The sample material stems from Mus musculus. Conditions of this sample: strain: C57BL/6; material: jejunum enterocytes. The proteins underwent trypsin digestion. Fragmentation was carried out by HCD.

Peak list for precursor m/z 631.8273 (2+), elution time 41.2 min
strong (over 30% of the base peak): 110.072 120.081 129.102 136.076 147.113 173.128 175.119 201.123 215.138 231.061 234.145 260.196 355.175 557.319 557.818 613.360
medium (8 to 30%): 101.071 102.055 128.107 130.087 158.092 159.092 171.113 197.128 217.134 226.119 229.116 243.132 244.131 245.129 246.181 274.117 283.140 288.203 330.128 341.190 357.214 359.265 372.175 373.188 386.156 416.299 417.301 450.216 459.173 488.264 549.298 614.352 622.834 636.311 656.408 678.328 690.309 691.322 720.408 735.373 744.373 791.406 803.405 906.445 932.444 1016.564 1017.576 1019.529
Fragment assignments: 147.113 is y1, 234.145 is y2, 450.216 is y4, 549.298 is y5, 678.328 is y6, 791.406 is y7, 906.445 is y8, 1019.529 is y9, 244.131 is b2, 357.214 is b3, 129.102 is y1-18, 130.087 is y1-17, 226.119 is b2-18, 622.834 is p-18^2, 102.055 is E immonium
Peptide call: DKLDLEVTDSK
Est. probability: 0.99
Modified residues: none
Molecular formula: C53H91N13O22
Precursor mass error: -0.1 ppm
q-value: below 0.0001
Protein match: General vesicular transport factor p115 (Uso1, Q9Z1Z0)
Taxon: Mus musculus
Neutral mass: 1261.640 Da